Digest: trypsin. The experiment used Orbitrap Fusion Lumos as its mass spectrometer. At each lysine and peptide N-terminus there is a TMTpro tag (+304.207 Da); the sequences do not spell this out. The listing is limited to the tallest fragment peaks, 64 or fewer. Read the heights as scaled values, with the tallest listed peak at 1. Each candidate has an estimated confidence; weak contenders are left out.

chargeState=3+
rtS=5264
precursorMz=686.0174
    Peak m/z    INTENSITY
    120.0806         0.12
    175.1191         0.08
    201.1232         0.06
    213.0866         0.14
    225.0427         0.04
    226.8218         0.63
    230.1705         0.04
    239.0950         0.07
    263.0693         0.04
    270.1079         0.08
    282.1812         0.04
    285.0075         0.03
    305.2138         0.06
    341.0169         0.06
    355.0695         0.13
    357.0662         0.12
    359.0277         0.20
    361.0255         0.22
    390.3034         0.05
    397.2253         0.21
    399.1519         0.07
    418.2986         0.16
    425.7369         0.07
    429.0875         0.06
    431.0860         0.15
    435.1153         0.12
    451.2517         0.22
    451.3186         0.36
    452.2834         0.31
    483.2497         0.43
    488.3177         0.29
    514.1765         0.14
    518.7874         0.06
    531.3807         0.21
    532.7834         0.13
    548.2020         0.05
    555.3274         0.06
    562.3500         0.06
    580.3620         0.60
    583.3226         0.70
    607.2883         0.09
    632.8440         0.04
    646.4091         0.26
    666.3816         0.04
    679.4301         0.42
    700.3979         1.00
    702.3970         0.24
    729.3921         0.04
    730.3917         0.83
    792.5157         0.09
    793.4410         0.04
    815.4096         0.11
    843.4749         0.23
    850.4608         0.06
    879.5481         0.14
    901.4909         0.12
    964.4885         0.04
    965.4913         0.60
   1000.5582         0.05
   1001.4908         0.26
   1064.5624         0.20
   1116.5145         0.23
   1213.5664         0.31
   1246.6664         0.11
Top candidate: FMFLPDGEDPDTLVR, 99%
Modifications: only the fixed ones
Formula: C87[13C]7H143N19[15N]2O28S
Calculated monoisotopic mass: 2055.0308 Da
Intensity explained: 42%
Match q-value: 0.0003
Precursor neutral mass: 2055.030 Da
Order not fixed by the main ion series: G7-D9, P10-D11, T12-V14
Fragment assignments: y1 175.12, y4 488.32, y6 700.40, y9 1001.49, y10 1116.51, y11 1213.57, y11(2+) 607.29, b1 452.28, b2 583.32, b3 730.39, b4 843.47, a2 555.33, a3 702.40, PDG internal 270.11, PDGE internal 399.15, PDGED internal 514.18, imm F 120.08, tag ion 305.21
Apparently also in the isolation window: ILDM[+15.9949]GDVLSLVEK/3 at m/z 686.07, with y1 451.32, b2 531.38, y2 580.36, b3 646.41, y3 679.43, y4 792.52, b4 793.44, b5 850.46, y5 879.55, b6 965.49, b7 1064.56